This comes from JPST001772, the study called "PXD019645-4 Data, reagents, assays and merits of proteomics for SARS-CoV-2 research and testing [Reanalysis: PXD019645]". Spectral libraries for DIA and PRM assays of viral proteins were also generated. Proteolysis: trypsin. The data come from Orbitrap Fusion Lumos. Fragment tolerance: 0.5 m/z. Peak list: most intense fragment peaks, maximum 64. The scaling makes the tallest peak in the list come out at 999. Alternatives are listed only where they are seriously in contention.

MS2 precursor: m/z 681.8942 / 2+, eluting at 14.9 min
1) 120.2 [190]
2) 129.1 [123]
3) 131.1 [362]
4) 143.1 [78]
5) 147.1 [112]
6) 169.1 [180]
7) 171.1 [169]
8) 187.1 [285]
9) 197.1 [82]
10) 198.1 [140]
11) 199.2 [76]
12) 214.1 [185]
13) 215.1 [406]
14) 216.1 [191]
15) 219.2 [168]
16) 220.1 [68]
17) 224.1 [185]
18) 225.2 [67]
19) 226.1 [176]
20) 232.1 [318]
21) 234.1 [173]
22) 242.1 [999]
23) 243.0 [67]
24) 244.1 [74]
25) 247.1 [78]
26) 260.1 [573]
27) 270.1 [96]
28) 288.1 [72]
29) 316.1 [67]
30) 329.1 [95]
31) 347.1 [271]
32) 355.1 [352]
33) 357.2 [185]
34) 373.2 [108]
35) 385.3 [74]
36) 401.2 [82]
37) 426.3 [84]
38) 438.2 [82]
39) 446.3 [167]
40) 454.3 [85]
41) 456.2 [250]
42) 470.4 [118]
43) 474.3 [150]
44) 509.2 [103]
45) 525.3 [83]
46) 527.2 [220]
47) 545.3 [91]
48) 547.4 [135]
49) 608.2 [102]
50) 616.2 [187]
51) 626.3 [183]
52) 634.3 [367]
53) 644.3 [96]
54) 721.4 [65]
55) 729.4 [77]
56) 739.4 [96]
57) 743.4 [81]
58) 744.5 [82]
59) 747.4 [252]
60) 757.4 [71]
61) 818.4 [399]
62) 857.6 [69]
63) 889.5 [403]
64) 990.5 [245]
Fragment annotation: 147.1 y1 | 260.1 y2 | 470.4 y4 | 527.2 y5 | 990.5 y9 | 242.1 b2 | 224.1 b2-H2O | 818.4 b7-H2O | 214.1 a2 | 355.1 b3-H2O or y3-H2O | 373.2 y3 or b3
Rank 1: LKMQYATGPLLK (very high, 99%)
Mods: none
Chemical formula: C63H107N15O16S
Calculated mass: 1361.7741 Da
Precursor mass error: -0.2 ppm
Bond coverage: 6 of 11
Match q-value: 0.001
Precursor neutral mass: 1361.774 Da
Order not fixed by the main ion series: L1-K2, Q4-T7, P9-L10